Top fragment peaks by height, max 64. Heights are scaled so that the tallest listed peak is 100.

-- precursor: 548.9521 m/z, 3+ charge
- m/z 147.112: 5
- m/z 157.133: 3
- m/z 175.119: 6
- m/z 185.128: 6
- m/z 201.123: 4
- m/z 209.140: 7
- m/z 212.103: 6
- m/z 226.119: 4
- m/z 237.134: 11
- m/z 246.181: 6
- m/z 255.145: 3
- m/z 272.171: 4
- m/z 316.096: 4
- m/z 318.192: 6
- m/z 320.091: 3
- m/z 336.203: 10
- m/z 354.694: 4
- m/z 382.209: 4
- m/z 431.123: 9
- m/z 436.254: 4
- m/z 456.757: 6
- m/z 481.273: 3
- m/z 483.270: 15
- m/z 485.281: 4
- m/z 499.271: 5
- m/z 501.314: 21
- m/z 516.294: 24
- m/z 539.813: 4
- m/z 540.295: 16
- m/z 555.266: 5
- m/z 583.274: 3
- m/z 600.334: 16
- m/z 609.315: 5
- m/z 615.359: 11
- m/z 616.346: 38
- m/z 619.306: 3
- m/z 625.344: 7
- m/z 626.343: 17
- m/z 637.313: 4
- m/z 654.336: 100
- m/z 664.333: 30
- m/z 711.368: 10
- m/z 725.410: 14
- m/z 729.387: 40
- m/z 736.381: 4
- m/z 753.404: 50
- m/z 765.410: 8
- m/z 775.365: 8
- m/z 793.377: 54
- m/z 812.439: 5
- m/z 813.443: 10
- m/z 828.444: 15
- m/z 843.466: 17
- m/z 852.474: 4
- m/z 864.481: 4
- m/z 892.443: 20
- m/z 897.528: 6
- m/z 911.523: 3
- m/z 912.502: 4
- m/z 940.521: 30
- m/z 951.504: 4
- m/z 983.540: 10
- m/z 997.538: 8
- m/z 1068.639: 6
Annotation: [(147.11, "y1"), (209.14, "a2"), (237.13, "b2"), (246.18, "y2"), (318.19, "b3-18"), (320.09, "internal GM(+15.99)D"), (336.20, "b3"), (483.27, "b4"), (540.30, "b5"), (600.33, "y6-64"), (626.34, "a6"), (637.31, "b6-17"), (654.34, "b6"), (664.33, "y6"), (725.41, "a7"), (736.38, "b7-17"), (753.40, "b7"), (775.37, "y7-18"), (793.38, "y7"), (828.44, "y8-64"), (852.47, "b8"), (892.44, "y8")]
Candidate sequences:
- HVVFGNVVEGM(+15.99)DVVK, 99%
Modified residues: oxidation on M11 | Calculated mass: 1643.8341 Da | Precursor mass error: +0.2 ppm | Share of listed intensity explained: 53% | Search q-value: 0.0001 | Residues whose order the peaks leave open: H1-V2, G10-V13

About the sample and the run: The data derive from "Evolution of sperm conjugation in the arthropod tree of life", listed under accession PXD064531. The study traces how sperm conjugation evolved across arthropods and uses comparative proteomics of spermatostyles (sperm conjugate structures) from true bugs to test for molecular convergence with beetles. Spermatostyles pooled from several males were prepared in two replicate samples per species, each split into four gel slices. The sample: organism: Cuerna striata; material: spermatostyles (pooled from several males); extract: SDS-PAGE gel slice, in-gel tryptic digest; fraction: gel slice 3. Protease used: trypsin. Mass spectrometer used: Orbitrap Fusion Lumos.